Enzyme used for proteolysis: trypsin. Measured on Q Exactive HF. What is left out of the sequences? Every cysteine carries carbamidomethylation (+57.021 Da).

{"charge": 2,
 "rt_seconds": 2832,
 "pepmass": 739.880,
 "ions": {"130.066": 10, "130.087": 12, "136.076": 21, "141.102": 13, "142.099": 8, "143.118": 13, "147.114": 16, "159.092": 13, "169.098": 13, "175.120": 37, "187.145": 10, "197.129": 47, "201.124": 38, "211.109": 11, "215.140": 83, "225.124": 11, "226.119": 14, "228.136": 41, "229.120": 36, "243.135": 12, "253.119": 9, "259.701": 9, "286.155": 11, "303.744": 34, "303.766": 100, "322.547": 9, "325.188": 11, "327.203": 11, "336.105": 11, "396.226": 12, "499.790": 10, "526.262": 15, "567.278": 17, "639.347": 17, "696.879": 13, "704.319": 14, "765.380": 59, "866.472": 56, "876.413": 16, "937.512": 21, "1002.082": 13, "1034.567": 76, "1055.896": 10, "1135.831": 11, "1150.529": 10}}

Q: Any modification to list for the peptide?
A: No modification to report.

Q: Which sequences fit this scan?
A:
1. ELSDPAGAVIYTSR - 99%

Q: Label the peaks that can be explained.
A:
- 136.076: imm Y
- 175.120: y1
- 215.140: a2
- 225.124: b2-H2O
- 226.119: internal PAG
- 228.136: internal GAV
- 243.135: b2
- 396.226: y7-H2O^2
- 526.262: y4
- 639.347: y5
- 866.472: y8
- 937.512: y9
- 1034.567: y10

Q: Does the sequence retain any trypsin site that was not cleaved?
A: Missed cleavages: none.

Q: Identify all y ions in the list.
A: y1, y4, y5, y8, y9 and y10.

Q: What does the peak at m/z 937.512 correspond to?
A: m/z 937.512, ion y9, the last 9 residues (AGAVIYTSR), charge 1+.